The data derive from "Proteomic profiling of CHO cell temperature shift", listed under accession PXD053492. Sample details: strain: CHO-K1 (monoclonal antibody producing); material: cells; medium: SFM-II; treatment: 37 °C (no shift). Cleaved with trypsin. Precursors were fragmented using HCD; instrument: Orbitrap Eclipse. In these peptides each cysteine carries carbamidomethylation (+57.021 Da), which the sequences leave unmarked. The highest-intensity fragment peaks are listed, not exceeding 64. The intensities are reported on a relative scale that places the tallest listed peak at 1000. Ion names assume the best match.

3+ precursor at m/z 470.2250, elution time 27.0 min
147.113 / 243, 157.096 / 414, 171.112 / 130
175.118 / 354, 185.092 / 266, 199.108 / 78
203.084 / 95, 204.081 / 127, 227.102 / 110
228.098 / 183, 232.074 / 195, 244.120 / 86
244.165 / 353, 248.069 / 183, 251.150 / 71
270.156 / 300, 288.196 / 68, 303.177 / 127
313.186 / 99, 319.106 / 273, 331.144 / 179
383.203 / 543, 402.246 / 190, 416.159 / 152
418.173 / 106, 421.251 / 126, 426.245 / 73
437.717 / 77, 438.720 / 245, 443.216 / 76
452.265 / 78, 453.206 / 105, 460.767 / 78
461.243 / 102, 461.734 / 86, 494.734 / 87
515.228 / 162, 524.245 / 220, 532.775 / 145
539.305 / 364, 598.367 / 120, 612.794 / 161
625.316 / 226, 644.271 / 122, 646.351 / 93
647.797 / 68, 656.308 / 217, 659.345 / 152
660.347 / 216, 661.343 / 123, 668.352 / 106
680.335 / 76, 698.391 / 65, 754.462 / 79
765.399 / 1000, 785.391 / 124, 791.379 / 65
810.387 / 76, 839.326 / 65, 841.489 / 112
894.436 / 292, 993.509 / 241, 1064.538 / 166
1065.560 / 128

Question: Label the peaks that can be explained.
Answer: y6 at 765.40; y6++ at 383.20; a2 at 157.10; y4 at 539.31; y1 at 175.12; y4++ at 270.16; y7 at 894.44; int SCA at 319.11; b2 at 185.09; y7-H2O++ at 438.72; y8 at 993.51; y11++ at 656.31; int CA at 232.07; y3 at 402.25; int SC at 248.07; int CAV at 331.14; y9 at 1064.54; b5 at 515.23; y10++ at 612.79; b4 at 416.16; y9++ at 532.78; int AV at 171.11; y2 at 303.18; int CA-CO at 204.08; b6 at 644.27; int EP at 227.10; int SCAV at 418.17; y5 at 668.35; int EP-CO at 199.11; y11-NH3++ at 647.80

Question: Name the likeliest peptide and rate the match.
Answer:
#1 PSCAVEPEHVQR 99%

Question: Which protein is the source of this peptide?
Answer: Cytidine deaminase (Cda, A0A9J7FAZ8), residues 6 to 17; the same sequence is also encoded elsewhere (other genes: 1).